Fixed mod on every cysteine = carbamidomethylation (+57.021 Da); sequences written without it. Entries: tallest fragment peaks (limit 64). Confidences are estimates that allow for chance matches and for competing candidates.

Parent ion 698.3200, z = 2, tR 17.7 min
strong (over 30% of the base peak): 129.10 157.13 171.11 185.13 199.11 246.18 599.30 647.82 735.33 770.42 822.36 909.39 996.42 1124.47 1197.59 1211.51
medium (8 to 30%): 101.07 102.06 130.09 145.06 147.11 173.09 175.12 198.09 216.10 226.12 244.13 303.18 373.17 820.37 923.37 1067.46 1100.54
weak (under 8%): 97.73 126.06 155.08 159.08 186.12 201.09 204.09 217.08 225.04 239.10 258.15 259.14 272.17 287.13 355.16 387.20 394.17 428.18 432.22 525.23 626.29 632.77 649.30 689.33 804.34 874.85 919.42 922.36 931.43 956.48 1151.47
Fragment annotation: y1 +R 175.12; y2 +Q 303.18; y3 +E 432.22; y6 +SSE 735.33; y7 +S 822.36; y8 +S 909.39; y9 +S 996.42; y10 +A 1067.46; y11 +G 1124.47; y12 +S 1211.51; b2 +LA 185.13; y7-H2O 804.34; y10-H2O++ 525.23; y13-H2O++ 632.77; a2 157.13; internal ASG-H2O 198.09; internal ASG 216.10; internal ASGA 287.13; Q immonium 101.07; E immonium 102.06
Peptide candidates:
- LASGASSSSSEEQR (very strong)
Mods: none | Monoisotopic mass: 1394.6274 Da | Error: -1.4 ppm | Source protein: Tau-tubulin kinase 1 (Ttbk1, Q6PCN3) | Location: 1098-1111 | Species: Mus musculus | Measured neutral mass: 1394.625 Da | Order not fixed by the main ion series: L1-A2, S9-E11

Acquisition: The sample was sourced from Mus musculus. The sample: material: whole brain; genotype: microglia-specific Grb2 knockout (Cx3cr1-Cre Grb2 fl/fl); health: hydrocephalus. The protease used was trypsin. Fragmentation: HCD; instrument: Q Exactive Plus.